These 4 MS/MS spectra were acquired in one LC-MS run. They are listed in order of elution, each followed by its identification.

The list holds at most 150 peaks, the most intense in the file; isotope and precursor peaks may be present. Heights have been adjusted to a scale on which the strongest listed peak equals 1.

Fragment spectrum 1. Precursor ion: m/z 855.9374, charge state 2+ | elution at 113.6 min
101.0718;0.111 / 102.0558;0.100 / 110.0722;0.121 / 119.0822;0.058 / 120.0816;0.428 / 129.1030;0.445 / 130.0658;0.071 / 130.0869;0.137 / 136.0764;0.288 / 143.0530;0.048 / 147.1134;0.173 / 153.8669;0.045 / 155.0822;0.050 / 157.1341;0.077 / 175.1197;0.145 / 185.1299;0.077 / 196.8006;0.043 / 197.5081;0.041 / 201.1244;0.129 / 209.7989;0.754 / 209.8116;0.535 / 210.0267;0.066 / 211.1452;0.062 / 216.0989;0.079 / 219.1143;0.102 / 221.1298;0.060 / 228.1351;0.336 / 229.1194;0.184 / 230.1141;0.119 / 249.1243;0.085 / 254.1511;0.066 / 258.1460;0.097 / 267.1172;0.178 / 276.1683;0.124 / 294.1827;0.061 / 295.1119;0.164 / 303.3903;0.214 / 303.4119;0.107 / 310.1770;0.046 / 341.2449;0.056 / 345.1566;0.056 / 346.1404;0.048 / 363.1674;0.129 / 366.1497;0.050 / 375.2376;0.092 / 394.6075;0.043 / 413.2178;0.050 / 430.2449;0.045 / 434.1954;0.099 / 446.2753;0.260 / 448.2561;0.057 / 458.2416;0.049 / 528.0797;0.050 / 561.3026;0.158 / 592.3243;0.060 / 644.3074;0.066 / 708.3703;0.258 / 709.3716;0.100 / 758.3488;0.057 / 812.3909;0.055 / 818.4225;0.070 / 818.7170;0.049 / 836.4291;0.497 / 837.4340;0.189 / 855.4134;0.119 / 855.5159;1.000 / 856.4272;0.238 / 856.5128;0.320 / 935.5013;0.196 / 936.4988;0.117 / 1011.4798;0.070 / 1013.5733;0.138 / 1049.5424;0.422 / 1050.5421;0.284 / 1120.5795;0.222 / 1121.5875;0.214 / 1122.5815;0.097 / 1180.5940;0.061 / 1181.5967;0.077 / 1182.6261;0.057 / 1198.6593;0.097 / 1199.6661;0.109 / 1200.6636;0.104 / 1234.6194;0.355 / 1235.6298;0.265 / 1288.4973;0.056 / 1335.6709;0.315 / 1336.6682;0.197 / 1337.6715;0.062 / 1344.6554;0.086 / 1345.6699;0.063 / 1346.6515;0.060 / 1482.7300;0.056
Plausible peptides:
  GGIFTNANVQFDAVTR at M+1 - confident
Chemical formula: C75H116N22O24; Theoretical neutral mass: 1708.8533 Da; Protein match: Small ribosomal subunit protein uS2m (mRpS2, Q8MSS7); Position in protein: 152-167; Species: Drosophila melanogaster; Observed mass: 1709.860 Da (M+1 peak)
Peak annotations: y1+ (175.1197) | y2+ (276.1683) | y3+ (375.2376) | y4+ (446.2753) | y5+ (561.3026) | y6+ (708.3703) | y7+ (836.4291) | y8+ (935.5013) | y9+ (1049.5424) | y10+ (1120.5795) | y11+ (1234.6194) | y12+ (1335.6709) | y13+ (1482.7300) | b3+ (228.1351) | y7-H2O+ (818.4225) | b5-H2O+ (458.2416) | b7-NH3+ (644.3074) | b8-NH3+ (758.3488) | internal FTN-H2O (345.1566) | internal FTN (363.1674) | internal ANVQ (413.2178) | Q immonium (101.0718) | F immonium (120.0816) | y6+ isotope (709.3716) | y7+ isotope (837.4340) | y8+ isotope (936.4988) | y9+ isotope (1050.5421) | y10+ isotope (1121.5875) | y10+ 2nd isotope (1122.5815) | y11+ isotope (1235.6298) | y12+ isotope (1336.6682) | y12+ 2nd isotope (1337.6715)

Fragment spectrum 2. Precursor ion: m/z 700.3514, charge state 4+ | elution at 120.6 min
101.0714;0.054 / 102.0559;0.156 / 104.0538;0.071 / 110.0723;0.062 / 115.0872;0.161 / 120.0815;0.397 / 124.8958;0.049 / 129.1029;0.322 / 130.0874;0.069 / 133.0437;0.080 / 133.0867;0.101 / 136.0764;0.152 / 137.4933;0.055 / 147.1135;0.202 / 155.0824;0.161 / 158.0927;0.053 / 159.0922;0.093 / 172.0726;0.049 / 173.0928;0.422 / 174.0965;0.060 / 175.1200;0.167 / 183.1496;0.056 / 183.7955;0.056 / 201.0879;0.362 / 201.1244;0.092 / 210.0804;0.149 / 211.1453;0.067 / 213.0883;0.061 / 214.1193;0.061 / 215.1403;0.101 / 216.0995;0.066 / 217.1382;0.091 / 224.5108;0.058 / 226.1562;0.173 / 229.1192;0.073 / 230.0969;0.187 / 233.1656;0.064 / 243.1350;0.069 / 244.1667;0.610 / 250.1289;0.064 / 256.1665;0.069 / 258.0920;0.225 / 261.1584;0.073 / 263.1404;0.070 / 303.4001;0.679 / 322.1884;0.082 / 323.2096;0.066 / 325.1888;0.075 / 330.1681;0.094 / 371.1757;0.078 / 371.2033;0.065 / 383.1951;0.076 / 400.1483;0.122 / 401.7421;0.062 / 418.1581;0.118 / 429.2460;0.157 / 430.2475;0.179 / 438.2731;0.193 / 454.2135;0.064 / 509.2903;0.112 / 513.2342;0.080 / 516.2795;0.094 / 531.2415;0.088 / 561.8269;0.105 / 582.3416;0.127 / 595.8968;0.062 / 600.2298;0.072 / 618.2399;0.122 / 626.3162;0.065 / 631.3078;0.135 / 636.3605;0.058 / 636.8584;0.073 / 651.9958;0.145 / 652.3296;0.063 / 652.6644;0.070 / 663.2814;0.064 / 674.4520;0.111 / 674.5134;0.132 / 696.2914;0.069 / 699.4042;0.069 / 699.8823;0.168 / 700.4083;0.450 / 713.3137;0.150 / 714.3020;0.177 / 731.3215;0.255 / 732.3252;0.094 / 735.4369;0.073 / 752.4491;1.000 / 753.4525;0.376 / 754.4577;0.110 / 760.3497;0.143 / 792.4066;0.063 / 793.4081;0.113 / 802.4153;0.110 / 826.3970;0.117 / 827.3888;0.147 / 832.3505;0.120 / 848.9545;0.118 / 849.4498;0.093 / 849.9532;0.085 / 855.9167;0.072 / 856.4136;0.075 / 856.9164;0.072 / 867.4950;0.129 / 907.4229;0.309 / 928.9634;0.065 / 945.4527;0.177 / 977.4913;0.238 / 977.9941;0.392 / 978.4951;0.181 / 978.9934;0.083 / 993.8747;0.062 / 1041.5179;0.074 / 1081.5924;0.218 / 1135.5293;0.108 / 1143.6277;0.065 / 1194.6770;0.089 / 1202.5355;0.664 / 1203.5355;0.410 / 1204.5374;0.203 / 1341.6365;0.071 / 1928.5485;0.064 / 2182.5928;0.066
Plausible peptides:
  AESNTDLLPC(+57.02)LTMNDVRDPPKWPK at M+1 - confident
Chemical formula: C121H193N33O39S2; Theoretical neutral mass: 2796.3575 Da; Protein match: Presequence protease, mitochondrial (CG3107, Q9V9E3); Position in protein: 575-598; Species: Drosophila melanogaster; Observed mass: 2797.376 Da (M+1 peak)
Peak annotations: y1+ (147.1135) | y2+ (244.1667) | y3+ (430.2475) | y6+ (752.4491) | y9++ (561.8269) | y13++ (792.4066) | y14++ (848.9545) | y15++ (928.9634) | y16++ (977.4913) | y16+++ (651.9958) | b2+ (201.0879) | b6+ (618.2399) | b7+ (731.3215) | y1-H2O+ (129.1029) | y1-NH3+ (130.0874) | y2-H2O+ (226.1562) | b6-H2O+ (600.2298) | b7-H2O+ (713.3137) | b7-NH3+ (714.3020) | b8-H2O+ (826.3970) | b8-NH3+ (827.3888) | a2+ (173.0928) | internal PPK (323.2096) | internal TDL (330.1681) | internal LPC(+57.02) (371.1757) | internal DVR (371.2033) | internal SNTD (418.1581) | internal PPKW (509.2903) | E immonium (102.0559) | M immonium (104.0538) | C(cam) immonium (133.0437) | W immonium (159.0922) | a2+ isotope (174.0965) | y16+++ isotope (652.3296) | y16+++ 2nd isotope (652.6644) | b7+ isotope (732.3252) | y6+ isotope (753.4525) | y6+ 2nd isotope (754.4577) | y14++ isotope (849.4498) | y14++ 2nd isotope (849.9532) | y16++ isotope (977.9941) | y16++ 2nd isotope (978.4951) | y16++ 3rd isotope (978.9934)

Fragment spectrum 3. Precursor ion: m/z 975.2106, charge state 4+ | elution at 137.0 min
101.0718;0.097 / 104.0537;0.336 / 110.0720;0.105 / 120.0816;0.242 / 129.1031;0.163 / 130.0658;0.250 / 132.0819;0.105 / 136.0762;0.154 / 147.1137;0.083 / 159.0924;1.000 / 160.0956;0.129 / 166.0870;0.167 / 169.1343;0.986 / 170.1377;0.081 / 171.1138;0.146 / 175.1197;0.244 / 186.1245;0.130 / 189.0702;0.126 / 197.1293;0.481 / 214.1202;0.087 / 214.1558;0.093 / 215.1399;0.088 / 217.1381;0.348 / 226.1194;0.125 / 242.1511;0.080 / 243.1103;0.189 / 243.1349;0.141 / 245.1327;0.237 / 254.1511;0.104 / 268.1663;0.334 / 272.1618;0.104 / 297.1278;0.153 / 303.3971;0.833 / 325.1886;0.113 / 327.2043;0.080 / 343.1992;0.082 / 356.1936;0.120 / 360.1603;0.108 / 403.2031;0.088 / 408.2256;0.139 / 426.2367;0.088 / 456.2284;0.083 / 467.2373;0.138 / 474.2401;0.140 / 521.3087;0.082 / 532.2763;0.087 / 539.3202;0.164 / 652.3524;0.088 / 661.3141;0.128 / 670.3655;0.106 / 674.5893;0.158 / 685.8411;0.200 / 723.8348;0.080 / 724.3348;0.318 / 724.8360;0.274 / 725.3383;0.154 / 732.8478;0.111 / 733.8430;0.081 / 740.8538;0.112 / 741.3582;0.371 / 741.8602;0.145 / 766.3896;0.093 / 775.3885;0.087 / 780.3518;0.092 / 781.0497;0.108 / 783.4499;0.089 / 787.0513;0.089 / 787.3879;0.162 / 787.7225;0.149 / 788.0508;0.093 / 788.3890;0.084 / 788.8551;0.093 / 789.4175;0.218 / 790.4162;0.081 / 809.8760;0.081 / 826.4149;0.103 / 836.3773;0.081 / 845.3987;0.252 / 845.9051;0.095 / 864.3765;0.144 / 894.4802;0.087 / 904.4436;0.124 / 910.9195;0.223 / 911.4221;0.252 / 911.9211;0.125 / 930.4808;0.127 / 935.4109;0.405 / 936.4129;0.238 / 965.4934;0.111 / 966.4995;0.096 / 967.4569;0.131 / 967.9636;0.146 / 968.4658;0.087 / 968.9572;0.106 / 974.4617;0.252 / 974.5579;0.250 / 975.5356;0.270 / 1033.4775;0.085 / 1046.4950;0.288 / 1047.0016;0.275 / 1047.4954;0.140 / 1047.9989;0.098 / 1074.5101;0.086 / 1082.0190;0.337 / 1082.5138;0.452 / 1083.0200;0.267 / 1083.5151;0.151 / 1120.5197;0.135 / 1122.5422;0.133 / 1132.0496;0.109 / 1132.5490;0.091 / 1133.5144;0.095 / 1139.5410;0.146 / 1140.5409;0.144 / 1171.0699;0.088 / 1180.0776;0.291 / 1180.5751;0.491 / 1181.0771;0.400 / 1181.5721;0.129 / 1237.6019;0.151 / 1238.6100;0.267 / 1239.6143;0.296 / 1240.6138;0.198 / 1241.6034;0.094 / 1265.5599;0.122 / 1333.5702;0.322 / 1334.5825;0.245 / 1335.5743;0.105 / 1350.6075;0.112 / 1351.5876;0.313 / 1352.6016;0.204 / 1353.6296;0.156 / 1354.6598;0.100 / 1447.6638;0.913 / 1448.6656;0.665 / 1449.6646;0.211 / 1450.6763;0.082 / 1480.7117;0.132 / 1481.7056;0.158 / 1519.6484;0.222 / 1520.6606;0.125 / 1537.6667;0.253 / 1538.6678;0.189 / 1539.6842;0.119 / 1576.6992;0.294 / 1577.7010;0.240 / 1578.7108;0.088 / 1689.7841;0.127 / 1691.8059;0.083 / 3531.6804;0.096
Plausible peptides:
  LMDYGFHAPTMSWPVAGTLMIEPTESEDKEELDR at M+2 - confident
Chemical formula: C171H259N41O57S3; Theoretical neutral mass: 3894.7791 Da; Protein match: Glycine cleavage system P protein (Gldc, Q9VH09); Position in protein: 861-894; Species: Drosophila melanogaster; Observed mass: 3896.813 Da (M+2 peak)
Peak annotations: y1+ (175.1197) | y4+ (532.2763) | y5+ (661.3141) | y6+ (789.4175) | y7+ (904.4436) | y8+ (1033.4775) | y9+ (1120.5197) | y11+ (1350.6075) | y12+ (1447.6638) | y12++ (724.3348) | y13+ (1576.6992) | y13++ (788.8551) | y14+ (1689.7841) | y14++ (845.3987) | y15++ (910.9195) | y16++ (967.4569) | y18++ (1046.4950) | y19++ (1082.0190) | y21++ (1180.0776) | y21+++ (787.0513) | b2+ (245.1327) | b3+ (360.1603) | b7+ (864.3765) | b8+ (935.4109) | b10+ (1133.5144) | b12+ (1351.5876) | b13+ (1537.6667) | y13-NH3++ (780.3518) | y20-H2O++ (1122.5422) | y21-H2O++ (1171.0699) | b12-H2O+ (1333.5702) | b13-H2O+ (1519.6484) | a2+ (217.1381) | a7+ (836.3773) | internal PV-CO (169.1343) | internal VA (171.1138) | internal PV (197.1293) | internal TL (215.1399) | internal IE (243.1349) | internal GTL-H2O (254.1511) | internal PVA (268.1663) | internal GTL (272.1618) | internal PVAG (325.1886) | internal AGTL (343.1992) | internal GTLM (403.2031) | internal PVAGT (426.2367) | internal PVAGTL (539.3202) | M immonium (104.0537) | H immonium (110.0720) | F immonium (120.0816) | Y immonium (136.0762) | W immonium (159.0924) | W immonium isotope (160.0956) | internal PV-CO isotope (170.1377) | y12++ isotope (724.8360) | y12++ 2nd isotope (725.3383) | y21+++ isotope (787.3879) | y21+++ 2nd isotope (787.7225) | y21+++ 3rd isotope (788.0508) | y6+ isotope (790.4162) | y14++ isotope (845.9051) | y15++ isotope (911.4221) | y15++ 2nd isotope (911.9211) | b8+ isotope (936.4129) | y16++ isotope (967.9636) | y16++ 2nd isotope (968.4658) | y18++ isotope (1047.0016) | y18++ 2nd isotope (1047.4954) | y18++ 3rd isotope (1047.9989) | y19++ isotope (1082.5138) | y19++ 2nd isotope (1083.0200) | y19++ 3rd isotope (1083.5151) | y21++ isotope (1180.5751) | y21++ 2nd isotope (1181.0771) | y21++ 3rd isotope (1181.5721) | b12-H2O+ isotope (1334.5825) | b12-H2O+ 2nd isotope (1335.5743) | b12+ isotope (1352.6016) | y12+ isotope (1448.6656) | y12+ 2nd isotope (1449.6646) | y12+ 3rd isotope (1450.6763) | b13-H2O+ isotope (1520.6606) | b13+ isotope (1538.6678) | b13+ 2nd isotope (1539.6842) | y13+ isotope (1577.7010) | y13+ 2nd isotope (1578.7108)

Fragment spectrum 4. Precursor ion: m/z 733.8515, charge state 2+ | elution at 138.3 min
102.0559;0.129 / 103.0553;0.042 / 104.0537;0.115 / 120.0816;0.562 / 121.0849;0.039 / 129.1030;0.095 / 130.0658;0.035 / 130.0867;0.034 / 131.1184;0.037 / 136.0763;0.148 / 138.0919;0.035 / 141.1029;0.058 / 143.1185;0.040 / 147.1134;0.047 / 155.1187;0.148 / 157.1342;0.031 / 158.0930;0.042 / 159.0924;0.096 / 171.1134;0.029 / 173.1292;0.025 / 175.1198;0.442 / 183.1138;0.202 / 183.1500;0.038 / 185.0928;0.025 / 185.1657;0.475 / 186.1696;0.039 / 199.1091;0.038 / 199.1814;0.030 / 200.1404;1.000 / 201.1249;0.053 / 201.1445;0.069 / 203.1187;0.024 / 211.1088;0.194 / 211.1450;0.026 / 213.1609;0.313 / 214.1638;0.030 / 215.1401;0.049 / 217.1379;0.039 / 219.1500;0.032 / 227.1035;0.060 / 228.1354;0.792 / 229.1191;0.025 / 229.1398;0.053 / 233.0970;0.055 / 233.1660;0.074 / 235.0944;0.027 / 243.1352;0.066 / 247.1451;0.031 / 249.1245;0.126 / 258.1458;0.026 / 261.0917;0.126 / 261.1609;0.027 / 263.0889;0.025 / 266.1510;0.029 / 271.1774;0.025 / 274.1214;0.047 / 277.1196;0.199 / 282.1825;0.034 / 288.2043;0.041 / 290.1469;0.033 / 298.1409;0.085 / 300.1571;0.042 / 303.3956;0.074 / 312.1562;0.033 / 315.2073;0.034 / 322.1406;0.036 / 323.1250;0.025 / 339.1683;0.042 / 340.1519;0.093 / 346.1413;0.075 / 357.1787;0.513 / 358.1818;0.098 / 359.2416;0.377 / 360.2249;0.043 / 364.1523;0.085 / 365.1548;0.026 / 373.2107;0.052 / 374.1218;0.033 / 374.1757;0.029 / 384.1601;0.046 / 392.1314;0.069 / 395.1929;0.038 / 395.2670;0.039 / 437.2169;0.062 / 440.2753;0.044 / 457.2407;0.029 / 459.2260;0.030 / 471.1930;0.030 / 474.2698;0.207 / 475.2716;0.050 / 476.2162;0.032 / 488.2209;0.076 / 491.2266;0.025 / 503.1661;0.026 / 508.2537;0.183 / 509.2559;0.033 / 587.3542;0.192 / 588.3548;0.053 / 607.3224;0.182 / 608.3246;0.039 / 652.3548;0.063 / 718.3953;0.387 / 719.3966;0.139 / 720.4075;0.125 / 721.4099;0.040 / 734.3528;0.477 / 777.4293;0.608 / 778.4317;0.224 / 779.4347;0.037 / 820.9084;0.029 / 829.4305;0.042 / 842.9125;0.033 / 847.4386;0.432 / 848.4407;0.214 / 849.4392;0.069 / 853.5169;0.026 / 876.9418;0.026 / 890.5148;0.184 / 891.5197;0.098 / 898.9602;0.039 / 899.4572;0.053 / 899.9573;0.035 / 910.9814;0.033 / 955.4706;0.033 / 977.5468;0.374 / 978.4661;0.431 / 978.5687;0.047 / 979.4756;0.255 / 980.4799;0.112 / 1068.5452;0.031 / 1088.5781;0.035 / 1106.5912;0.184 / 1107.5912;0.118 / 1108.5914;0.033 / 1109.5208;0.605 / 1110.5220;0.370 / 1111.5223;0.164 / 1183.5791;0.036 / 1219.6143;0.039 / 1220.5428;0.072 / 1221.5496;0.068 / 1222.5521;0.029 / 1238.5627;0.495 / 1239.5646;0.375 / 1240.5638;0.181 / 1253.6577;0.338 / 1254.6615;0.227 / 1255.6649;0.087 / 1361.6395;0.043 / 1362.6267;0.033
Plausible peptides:
  NLEMMEMIDALR at M+1 - confident
Chemical formula: C60H104N16O20S3; Theoretical neutral mass: 1464.6775 Da; Protein match: Probable cytochrome P450 12a5, mitochondrial (Cyp12a5, Q9VE01); Position in protein: 71-82; Species: Drosophila melanogaster; Observed mass: 1465.688 Da (M+1 peak)
Peak annotations: y1+ (175.1198) | y2+ (288.2043) | y3+ (359.2416) | y4+ (474.2698) | y5+ (587.3542) | y6+ (718.3953) | y7+ (847.4386) | y9+ (1109.5208) | y10+ (1238.5627) | b2+ (228.1354) | b3+ (357.1787) | b4+ (488.2209) | y1-NH3+ (158.0930) | y2-NH3+ (271.1774) | y4-NH3+ (457.2407) | y7-H2O+ (829.4305) | y10-H2O+ (1220.5428) | b2-NH3+ (211.1088) | b3-H2O+ (339.1683) | b3-NH3+ (340.1519) | b4-NH3+ (471.1930) | a2+ (200.1404) | internal ID-CO (201.1249) | internal LE-CO (215.1401) | internal ID (229.1191) | internal EM-CO (233.0970) | internal MM-CO (235.0944) | internal LE (243.1352) | internal EM (261.0917) | internal MM (263.0889) | internal IDA (300.1571) | internal EMM-H2O (374.1218) | internal LEM (374.1757) | internal EMM (392.1314) | E immonium (102.0559) | M immonium (104.0537) | a2+ isotope (201.1445) | b2+ isotope (229.1398) | b3+ isotope (358.1818) | y4+ isotope (475.2716) | y5+ isotope (588.3548) | y6+ isotope (719.3966) | y7+ isotope (848.4407) | y7+ 2nd isotope (849.4392) | y9+ isotope (1110.5220) | y9+ 2nd isotope (1111.5223) | y10-H2O+ isotope (1221.5496) | y10-H2O+ 2nd isotope (1222.5521) | y10+ isotope (1239.5646) | y10+ 2nd isotope (1240.5638)

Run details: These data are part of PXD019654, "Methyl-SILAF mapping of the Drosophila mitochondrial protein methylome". The sample was sourced from Drosophila melanogaster. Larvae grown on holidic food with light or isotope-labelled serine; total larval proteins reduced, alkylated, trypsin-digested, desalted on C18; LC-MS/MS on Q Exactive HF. Peptides were generated by digestion with trypsin. Fragmented using HCD.